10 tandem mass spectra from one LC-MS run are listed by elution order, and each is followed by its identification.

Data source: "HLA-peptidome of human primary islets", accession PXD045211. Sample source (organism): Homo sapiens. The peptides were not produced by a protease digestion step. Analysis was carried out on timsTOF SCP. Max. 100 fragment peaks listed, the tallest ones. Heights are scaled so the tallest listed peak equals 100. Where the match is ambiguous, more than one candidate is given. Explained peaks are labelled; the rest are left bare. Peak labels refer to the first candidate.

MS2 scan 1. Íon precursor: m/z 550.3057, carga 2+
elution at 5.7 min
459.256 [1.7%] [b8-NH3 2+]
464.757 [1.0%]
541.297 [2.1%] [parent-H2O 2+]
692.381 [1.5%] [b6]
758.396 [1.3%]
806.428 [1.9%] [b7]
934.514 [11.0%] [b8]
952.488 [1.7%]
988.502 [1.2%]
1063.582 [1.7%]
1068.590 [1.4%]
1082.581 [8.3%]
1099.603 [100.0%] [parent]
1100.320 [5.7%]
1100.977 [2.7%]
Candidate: RPSHLTNKF (0.90)
PTMs: none; Monoisotopic mass: 1098.5934 Da; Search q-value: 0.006; Species: Homo sapiens; Order not shown by the fragments: R1-T6

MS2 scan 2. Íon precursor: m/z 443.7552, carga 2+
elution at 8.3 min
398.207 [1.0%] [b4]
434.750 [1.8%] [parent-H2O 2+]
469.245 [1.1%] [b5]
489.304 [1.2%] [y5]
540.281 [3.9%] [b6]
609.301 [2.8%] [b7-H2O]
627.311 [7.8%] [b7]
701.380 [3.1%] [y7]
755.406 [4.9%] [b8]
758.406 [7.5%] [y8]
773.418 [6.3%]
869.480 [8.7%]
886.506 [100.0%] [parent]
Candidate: KGPDAASKL (0.99)
PTMs: none; Monoisotopic mass: 885.4920 Da; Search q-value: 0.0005; Species: Homo sapiens; Order not shown by the fragments: P3-D4

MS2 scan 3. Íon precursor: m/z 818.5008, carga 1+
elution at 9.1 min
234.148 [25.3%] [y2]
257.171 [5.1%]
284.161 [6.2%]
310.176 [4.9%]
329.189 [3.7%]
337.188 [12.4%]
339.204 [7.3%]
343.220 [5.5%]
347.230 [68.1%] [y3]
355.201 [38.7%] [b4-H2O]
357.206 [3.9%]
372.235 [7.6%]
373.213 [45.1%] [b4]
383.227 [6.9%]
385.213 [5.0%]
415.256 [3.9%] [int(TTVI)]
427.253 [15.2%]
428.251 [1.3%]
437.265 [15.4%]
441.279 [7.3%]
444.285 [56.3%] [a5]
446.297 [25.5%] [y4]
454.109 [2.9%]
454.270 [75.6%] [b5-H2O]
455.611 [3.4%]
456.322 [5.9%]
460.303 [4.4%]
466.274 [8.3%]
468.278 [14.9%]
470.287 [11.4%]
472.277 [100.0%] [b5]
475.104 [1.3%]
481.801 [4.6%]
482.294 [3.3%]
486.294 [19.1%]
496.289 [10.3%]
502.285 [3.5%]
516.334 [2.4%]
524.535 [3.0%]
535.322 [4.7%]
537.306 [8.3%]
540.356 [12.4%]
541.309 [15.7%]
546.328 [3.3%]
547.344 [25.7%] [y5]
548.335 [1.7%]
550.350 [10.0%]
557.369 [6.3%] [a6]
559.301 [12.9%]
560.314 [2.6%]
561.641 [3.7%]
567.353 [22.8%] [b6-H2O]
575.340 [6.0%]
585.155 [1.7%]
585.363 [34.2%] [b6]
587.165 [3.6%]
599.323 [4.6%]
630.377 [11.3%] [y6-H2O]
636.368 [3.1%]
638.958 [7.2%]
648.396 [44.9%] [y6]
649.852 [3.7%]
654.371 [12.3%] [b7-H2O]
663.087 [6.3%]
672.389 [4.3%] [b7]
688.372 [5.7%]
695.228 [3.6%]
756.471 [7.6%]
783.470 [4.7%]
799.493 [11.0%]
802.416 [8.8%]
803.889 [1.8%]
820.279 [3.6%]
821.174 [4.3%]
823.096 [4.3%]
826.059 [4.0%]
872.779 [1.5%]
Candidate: VATTVISK (0.99)
PTMs: none; Monoisotopic mass: 817.4909 Da; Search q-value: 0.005; Species: Homo sapiens; Order not shown by the fragments: V1-A2

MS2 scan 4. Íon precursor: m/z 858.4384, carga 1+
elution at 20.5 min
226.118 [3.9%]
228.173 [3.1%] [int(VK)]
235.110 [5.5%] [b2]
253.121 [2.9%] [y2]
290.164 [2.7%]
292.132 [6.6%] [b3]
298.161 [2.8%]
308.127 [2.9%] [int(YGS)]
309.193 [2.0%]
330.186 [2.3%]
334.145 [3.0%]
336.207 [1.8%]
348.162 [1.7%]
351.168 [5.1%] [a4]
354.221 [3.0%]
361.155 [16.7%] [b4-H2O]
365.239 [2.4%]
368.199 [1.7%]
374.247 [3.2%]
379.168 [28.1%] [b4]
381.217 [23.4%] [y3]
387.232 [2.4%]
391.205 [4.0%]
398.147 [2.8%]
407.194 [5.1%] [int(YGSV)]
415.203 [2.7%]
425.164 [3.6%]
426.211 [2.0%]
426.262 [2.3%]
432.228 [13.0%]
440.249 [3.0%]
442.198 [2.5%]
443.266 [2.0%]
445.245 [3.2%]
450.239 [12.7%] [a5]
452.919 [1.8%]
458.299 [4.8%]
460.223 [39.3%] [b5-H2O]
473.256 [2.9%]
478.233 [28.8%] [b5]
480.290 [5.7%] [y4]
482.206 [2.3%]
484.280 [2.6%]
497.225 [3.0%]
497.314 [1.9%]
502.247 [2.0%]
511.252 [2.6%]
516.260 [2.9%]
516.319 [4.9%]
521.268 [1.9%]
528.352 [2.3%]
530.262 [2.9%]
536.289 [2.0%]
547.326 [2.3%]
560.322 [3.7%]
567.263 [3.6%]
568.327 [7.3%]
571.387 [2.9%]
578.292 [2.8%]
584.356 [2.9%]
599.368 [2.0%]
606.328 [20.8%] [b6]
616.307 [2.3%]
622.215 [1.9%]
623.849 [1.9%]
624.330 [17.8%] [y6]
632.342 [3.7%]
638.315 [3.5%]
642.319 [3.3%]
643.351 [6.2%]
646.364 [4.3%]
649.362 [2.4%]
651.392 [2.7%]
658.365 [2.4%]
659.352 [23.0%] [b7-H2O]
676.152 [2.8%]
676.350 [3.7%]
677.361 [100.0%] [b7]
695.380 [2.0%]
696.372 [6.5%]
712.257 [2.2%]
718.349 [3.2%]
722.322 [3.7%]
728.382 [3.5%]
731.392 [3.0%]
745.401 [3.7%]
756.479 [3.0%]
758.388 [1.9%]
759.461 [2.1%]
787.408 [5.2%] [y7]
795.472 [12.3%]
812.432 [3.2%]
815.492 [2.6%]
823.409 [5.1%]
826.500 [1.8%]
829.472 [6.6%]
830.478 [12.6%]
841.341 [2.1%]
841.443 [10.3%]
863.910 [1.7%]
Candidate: AYGSVKAY (0.99)
PTMs: none; Monoisotopic mass: 857.4283 Da; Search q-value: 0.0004; Order not shown by the fragments: none

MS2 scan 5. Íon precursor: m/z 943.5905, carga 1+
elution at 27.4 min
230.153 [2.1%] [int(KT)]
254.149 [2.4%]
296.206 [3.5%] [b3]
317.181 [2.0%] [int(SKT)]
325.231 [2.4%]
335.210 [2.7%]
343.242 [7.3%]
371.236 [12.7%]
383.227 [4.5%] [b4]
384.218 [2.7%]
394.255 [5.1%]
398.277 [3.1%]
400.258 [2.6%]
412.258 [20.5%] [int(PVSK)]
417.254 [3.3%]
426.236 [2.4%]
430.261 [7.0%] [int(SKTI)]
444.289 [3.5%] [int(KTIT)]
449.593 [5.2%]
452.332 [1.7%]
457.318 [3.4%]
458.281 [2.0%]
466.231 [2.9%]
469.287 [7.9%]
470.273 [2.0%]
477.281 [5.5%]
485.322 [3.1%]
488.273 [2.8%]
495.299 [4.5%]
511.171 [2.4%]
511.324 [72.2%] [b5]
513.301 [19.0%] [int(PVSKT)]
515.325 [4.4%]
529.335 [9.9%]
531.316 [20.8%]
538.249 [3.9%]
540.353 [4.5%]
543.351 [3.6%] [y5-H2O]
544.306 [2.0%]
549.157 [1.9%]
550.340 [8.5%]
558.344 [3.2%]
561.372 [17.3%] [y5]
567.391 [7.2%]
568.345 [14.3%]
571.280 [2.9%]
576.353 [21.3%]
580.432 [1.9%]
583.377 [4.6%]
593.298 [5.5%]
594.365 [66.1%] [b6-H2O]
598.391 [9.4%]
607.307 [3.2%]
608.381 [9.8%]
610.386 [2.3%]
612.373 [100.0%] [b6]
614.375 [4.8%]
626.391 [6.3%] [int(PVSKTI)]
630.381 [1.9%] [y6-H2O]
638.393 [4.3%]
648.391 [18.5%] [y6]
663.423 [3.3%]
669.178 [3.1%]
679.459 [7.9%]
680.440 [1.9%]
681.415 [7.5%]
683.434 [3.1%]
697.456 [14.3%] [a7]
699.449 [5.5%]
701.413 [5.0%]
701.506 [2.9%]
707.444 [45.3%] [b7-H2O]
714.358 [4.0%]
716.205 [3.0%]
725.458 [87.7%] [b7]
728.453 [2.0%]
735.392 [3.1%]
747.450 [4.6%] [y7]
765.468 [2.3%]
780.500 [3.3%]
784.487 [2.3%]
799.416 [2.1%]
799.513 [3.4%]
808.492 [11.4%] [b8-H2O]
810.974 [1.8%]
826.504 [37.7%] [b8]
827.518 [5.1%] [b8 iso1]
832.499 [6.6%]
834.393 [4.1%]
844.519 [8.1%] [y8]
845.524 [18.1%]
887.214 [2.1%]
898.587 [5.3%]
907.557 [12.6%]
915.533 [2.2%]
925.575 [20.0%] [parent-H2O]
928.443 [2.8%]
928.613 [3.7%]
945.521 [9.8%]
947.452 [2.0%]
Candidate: VPVSKTITV (0.99)
PTMs: none; Monoisotopic mass: 942.5750 Da; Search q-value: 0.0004; Species: Homo sapiens; Order not shown by the fragments: none

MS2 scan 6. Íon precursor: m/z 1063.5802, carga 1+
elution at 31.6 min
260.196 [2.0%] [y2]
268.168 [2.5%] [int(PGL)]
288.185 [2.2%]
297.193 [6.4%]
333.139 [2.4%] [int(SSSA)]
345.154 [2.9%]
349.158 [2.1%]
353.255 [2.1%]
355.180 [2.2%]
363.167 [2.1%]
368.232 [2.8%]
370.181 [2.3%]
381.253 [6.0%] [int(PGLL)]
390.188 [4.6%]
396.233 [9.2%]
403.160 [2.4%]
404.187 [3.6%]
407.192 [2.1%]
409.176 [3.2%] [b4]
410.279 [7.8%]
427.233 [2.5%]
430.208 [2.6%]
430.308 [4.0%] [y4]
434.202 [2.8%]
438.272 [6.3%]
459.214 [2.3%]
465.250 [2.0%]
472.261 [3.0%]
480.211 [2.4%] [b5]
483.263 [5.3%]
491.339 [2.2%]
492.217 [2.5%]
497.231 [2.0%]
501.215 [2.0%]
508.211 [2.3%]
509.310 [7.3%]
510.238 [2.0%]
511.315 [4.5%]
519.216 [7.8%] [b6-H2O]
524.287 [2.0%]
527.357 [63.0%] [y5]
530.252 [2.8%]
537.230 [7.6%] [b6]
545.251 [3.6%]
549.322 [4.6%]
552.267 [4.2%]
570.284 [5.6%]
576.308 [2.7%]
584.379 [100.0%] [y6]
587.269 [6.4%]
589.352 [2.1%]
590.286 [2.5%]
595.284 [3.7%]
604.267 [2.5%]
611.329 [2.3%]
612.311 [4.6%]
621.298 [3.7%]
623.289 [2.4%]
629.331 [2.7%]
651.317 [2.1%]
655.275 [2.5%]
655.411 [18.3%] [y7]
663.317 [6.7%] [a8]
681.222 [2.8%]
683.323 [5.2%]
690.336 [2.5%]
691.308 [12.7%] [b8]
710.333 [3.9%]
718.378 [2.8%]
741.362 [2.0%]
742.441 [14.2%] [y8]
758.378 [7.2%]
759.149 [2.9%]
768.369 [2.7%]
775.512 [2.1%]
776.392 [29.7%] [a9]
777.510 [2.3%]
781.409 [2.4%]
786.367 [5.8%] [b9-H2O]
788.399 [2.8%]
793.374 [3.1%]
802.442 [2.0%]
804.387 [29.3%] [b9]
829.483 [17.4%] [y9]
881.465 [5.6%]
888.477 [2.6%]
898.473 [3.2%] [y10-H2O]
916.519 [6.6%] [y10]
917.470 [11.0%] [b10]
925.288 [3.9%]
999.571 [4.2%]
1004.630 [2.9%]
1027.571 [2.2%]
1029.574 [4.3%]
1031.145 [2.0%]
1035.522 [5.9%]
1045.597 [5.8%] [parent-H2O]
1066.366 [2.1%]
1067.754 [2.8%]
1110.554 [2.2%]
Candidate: FSSSAGPGLLK (0.99)
PTMs: none; Monoisotopic mass: 1062.5710 Da; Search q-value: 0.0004; Species: Homo sapiens; Order not shown by the fragments: none

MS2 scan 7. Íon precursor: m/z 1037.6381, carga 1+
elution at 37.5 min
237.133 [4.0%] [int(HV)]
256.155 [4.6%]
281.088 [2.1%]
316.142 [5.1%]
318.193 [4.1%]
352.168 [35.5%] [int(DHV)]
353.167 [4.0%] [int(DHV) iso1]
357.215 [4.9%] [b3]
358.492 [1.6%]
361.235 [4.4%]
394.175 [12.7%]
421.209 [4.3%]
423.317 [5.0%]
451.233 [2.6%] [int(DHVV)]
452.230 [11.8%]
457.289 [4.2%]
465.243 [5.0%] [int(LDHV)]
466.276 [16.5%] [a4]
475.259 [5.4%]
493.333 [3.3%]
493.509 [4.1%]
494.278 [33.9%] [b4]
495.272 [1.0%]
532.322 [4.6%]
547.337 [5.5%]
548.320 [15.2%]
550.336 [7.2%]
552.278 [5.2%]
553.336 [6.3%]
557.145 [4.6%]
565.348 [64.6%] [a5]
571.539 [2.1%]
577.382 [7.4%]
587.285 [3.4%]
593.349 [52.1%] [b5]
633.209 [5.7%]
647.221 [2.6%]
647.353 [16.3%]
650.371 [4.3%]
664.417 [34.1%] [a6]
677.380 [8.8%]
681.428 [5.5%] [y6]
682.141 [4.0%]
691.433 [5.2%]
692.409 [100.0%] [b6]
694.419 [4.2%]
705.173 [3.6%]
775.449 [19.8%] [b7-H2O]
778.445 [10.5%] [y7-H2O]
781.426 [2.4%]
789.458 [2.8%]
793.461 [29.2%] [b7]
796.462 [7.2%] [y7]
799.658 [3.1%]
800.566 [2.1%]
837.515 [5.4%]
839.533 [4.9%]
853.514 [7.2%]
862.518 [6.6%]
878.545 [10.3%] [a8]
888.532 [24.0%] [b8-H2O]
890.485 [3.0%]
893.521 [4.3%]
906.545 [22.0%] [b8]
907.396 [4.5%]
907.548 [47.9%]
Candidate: KLDHVVTII (0.99)
PTMs: none; Monoisotopic mass: 1036.6281 Da; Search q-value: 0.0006; Species: Homo sapiens; Order not shown by the fragments: K1-L2

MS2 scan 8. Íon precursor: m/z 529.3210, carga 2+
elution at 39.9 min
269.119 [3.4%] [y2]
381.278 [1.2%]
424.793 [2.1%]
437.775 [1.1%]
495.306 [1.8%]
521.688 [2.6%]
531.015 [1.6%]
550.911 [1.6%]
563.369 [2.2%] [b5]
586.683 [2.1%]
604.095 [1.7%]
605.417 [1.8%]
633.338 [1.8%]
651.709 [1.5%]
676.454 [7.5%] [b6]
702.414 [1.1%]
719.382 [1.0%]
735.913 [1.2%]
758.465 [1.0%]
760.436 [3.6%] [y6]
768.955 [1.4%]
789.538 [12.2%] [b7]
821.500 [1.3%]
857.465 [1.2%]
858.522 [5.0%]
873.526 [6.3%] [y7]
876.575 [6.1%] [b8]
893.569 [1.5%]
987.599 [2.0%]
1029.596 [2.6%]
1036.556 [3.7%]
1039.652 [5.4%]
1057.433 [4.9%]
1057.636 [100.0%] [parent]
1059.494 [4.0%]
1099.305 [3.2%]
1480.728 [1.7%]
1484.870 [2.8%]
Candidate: ALLKHLLSY (0.99)
PTMs: none; Monoisotopic mass: 1056.6332 Da; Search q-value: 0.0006; Species: Homo sapiens; Order not shown by the fragments: A1-L2, K4-H5

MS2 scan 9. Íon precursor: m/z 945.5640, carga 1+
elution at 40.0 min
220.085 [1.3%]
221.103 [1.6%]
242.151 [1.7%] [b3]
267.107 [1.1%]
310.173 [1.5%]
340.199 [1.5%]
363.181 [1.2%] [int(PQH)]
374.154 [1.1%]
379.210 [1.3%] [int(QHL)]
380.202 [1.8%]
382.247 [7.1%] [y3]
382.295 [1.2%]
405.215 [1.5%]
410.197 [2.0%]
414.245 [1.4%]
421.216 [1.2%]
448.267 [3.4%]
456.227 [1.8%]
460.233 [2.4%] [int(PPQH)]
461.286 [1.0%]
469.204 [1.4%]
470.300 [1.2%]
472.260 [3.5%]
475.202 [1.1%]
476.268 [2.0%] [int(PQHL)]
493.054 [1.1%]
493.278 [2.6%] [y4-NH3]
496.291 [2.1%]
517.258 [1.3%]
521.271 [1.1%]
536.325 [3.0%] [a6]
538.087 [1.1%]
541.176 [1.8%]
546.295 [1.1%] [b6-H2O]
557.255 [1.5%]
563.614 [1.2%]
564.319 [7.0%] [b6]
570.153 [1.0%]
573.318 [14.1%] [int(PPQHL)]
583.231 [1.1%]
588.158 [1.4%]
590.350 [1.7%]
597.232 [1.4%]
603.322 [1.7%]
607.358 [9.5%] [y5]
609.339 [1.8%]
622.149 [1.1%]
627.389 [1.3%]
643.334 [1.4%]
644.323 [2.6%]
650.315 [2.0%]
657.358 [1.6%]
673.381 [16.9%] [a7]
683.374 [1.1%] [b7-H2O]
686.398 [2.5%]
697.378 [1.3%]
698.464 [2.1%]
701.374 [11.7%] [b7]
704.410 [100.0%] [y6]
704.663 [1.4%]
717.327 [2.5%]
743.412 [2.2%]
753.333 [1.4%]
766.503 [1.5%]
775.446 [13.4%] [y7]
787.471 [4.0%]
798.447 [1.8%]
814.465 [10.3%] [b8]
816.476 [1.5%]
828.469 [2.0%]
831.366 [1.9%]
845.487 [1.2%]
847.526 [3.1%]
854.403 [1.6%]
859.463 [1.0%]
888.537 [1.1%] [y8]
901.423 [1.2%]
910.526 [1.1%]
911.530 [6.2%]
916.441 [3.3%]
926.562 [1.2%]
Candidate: GLAPPQHLI (0.99)
PTMs: none; Monoisotopic mass: 944.5444 Da; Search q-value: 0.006; Species: Homo sapiens; Order not shown by the fragments: P5-Q6

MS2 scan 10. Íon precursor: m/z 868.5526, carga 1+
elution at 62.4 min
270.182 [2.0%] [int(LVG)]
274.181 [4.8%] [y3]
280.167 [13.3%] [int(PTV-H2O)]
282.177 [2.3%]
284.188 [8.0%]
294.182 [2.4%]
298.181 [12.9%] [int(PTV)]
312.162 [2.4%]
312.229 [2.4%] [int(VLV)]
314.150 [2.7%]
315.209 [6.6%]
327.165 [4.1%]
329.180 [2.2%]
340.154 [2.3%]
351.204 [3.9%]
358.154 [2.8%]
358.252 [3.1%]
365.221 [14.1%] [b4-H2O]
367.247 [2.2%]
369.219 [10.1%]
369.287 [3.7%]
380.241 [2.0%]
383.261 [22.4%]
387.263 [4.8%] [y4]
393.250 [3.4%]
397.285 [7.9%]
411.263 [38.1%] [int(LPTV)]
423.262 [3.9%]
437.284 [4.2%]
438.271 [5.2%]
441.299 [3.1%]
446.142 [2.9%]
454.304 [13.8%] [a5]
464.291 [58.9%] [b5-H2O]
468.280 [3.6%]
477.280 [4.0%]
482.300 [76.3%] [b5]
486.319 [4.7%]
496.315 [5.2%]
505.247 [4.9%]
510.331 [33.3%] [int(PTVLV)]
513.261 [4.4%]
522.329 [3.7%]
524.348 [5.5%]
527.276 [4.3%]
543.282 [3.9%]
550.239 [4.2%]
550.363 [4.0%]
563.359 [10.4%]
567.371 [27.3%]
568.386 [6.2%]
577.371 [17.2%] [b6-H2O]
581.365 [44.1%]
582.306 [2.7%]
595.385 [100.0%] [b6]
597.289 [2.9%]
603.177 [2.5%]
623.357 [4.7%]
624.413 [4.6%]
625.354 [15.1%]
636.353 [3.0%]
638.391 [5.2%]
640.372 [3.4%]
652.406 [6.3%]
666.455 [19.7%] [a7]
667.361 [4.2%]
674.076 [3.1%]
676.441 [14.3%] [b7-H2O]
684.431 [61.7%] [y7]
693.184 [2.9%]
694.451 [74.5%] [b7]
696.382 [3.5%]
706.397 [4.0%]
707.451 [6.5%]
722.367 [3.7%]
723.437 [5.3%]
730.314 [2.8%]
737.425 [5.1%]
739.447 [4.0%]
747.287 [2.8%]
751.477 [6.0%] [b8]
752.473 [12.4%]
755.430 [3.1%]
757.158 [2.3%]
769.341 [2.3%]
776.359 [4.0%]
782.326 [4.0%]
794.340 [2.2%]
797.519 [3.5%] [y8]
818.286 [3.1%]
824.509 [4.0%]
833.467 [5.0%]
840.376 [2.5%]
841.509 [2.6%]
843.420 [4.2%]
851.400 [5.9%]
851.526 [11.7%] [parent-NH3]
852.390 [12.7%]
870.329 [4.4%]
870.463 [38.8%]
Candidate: ALPTVLVGV (0.99)
PTMs: none; Monoisotopic mass: 867.5430 Da; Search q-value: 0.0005; Species: Homo sapiens; Order not shown by the fragments: P3-V5